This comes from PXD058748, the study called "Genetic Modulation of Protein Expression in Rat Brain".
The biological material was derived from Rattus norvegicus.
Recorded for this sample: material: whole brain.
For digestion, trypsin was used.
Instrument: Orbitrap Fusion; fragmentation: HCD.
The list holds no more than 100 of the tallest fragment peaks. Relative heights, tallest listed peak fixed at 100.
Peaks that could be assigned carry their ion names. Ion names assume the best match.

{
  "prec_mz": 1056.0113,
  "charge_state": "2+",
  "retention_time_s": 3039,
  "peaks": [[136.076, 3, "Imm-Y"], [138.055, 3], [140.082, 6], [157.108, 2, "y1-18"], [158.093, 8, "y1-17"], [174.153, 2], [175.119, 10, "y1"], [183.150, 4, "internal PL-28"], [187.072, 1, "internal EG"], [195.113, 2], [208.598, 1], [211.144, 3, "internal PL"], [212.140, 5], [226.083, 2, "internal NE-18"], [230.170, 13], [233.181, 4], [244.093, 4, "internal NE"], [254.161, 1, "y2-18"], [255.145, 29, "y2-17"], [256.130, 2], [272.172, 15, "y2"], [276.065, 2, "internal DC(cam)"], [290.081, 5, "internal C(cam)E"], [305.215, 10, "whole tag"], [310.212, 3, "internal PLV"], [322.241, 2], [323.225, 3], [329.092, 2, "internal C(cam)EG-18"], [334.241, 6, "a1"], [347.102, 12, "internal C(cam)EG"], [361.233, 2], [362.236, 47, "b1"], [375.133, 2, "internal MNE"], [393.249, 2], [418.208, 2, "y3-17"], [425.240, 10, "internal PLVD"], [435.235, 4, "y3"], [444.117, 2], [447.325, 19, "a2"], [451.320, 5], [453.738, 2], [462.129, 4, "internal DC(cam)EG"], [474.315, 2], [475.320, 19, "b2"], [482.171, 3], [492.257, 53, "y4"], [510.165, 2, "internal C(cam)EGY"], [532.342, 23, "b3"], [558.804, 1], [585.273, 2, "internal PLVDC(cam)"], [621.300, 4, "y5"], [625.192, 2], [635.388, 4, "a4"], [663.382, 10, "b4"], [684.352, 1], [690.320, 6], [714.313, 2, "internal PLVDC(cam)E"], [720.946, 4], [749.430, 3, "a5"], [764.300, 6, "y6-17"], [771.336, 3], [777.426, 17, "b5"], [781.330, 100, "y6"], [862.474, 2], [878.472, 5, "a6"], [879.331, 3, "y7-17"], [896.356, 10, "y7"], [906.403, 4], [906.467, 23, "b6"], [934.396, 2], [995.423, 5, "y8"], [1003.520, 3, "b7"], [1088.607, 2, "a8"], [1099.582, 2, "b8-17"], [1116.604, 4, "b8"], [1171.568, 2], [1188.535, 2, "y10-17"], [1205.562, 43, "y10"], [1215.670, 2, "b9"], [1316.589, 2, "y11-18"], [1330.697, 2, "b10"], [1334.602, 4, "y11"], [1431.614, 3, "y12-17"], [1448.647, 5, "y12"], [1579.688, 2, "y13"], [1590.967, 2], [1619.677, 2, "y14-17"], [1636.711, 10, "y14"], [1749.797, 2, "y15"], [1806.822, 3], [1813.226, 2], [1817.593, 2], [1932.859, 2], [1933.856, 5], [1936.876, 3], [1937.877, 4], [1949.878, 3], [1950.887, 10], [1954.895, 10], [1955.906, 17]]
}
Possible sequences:
#1 (tmtpro)-GIGMNEPLVDC(cam)EGYPR | near certain
Mods: a TMTpro tag on the N-terminus and carbamidomethylation on C11 | Chemical formula: C84[13C]7H144N22[15N]2O29S2 | Calculated mass: 2110.0148 Da | Bonds covered: 15 of 15 | Species: Rattus norvegicus